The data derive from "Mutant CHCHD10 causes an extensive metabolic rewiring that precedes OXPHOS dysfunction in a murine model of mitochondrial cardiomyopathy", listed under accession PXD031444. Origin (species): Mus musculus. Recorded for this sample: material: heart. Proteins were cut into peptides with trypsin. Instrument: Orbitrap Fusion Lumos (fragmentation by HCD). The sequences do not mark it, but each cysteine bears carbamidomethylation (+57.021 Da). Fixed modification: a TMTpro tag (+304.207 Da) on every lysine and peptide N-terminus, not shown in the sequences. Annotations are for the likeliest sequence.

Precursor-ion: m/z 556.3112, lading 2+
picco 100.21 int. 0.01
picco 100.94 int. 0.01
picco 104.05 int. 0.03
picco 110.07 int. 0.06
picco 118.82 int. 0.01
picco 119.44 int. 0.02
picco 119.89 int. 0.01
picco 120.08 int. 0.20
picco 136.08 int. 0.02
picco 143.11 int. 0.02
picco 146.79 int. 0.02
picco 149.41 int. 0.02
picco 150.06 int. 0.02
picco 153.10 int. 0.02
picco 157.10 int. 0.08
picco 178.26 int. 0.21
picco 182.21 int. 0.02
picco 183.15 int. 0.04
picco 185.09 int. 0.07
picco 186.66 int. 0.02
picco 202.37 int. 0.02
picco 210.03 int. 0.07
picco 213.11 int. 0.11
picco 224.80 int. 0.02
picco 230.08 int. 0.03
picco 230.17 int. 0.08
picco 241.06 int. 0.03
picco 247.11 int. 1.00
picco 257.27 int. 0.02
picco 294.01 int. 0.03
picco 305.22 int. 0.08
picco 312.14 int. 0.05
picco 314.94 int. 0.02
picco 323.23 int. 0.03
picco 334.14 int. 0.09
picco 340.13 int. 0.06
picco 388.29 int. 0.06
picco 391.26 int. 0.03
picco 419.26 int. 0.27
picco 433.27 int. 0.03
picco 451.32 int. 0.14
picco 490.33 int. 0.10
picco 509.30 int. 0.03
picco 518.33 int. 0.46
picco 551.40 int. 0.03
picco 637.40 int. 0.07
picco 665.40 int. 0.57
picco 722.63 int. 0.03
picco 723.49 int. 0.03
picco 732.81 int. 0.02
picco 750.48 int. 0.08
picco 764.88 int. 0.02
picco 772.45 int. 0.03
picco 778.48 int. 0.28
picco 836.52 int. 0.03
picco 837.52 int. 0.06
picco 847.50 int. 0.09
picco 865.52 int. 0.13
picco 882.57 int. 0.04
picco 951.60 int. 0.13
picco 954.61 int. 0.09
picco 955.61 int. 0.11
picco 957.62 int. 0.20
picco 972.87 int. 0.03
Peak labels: {"150.06": "y1 +M", "247.11": "y2 +P", "334.14": "y3 +S", "419.26": "b1 +N", "518.33": "b2 +V", "665.40": "b3 +F", "778.48": "b4 +L", "865.52": "b5 +S", "847.50": "b5-H2O", "391.26": "a1", "490.33": "a2", "637.40": "a3", "750.48": "a4", "837.52": "a5", "157.10": "internal-SP-CO", "185.09": "internal-SP", "104.05": "imm(M)", "120.08": "imm(F)", "305.22": "whole tag"}
Call: NVFLSPM [98%]
Modified residues: only the fixed ones
Molecular formula: C45[13C]7H83N9[15N]2O13S
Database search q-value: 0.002
Neutral mass: 1110.608 Da
Termini: one end was not made by the enzyme
Stretches of unproven order: none